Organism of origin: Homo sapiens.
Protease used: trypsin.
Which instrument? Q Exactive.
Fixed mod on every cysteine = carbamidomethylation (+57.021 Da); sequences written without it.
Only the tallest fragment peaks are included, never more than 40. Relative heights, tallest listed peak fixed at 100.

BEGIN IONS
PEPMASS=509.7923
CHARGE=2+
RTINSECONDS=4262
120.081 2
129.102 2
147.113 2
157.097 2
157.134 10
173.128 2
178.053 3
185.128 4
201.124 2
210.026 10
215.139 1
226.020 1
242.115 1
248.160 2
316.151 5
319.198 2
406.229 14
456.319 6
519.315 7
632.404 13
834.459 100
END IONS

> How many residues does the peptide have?
10 residues long.

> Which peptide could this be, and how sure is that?
* ALSDLISATK (99%)

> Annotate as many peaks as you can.
129.102 is y1-H2O+, 147.113 is y1+, 157.134 is a2+, 173.128 is int. LS-CO, 185.128 is b2+, 201.124 is int. LS, 248.160 is y2+, 316.151 is int. LSD, 319.198 is y3+, 406.229 is y4+, 519.315 is y5+, 632.404 is y6+, 834.459 is y8+

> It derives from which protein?
Talin-2 (TLN2, Q9Y4G6), residues 2091 to 2100.

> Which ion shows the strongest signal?
The peak at m/z 834.459 comes from y8+, that is, the last 8 residues (SDLISATK), charge 1+.